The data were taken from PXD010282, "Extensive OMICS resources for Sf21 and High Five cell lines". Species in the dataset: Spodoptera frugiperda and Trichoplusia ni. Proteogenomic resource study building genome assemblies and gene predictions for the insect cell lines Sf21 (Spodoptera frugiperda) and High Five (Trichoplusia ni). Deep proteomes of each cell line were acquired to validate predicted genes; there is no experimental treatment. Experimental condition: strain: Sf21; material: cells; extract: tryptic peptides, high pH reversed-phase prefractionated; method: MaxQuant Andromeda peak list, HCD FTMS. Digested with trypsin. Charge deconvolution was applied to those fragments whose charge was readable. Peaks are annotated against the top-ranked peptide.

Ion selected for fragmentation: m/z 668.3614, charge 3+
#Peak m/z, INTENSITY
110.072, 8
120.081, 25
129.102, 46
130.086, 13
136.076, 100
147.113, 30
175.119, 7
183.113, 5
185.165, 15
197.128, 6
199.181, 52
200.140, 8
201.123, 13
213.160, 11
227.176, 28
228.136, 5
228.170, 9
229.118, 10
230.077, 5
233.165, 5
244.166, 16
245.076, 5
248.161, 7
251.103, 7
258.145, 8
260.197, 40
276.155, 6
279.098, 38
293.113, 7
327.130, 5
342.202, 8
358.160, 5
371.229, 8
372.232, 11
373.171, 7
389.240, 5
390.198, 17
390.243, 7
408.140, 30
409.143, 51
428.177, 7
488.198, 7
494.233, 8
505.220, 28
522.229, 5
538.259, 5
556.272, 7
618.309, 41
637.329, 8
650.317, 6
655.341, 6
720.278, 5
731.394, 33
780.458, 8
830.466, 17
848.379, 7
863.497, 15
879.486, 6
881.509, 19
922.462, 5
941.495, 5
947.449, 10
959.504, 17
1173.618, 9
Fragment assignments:
- y1-H2O, 129.102
- y1-NH3, 130.086
- imm. Y, 136.076
- y1, 147.113
- internal IV-CO, 185.165
- a2, 199.181
- internal EV-CO, 201.123
- internal IV, 213.160
- b2, 227.176
- internal VK, 228.170
- internal EV, 229.118
- internal DN, 230.077
- y2-H2O, 258.145
- y2, 276.155
- internal YE, 293.113
- internal PDN, 327.130
- internal EVL, 342.202
- y3-NH3, 373.171
- y3, 390.198
- internal PDNT, 428.177
- y4-NH3, 488.198
- y4, 505.220
- y5, 618.309
- y6, 731.394
- b7, 780.458
- y7, 830.466
- b8-H2O, 863.497
- b8, 881.509
- y8-H2O, 941.495
- y8, 959.504
- b10, 1173.618
Leading candidate: LIVKPDNTYEVLIDNEK
ID confidence: 0.99
Monoisotopic mass: 2002.0623 Da; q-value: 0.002; Measured neutral mass: 2002.062 Da; Residues whose order the peaks leave open: V3-N7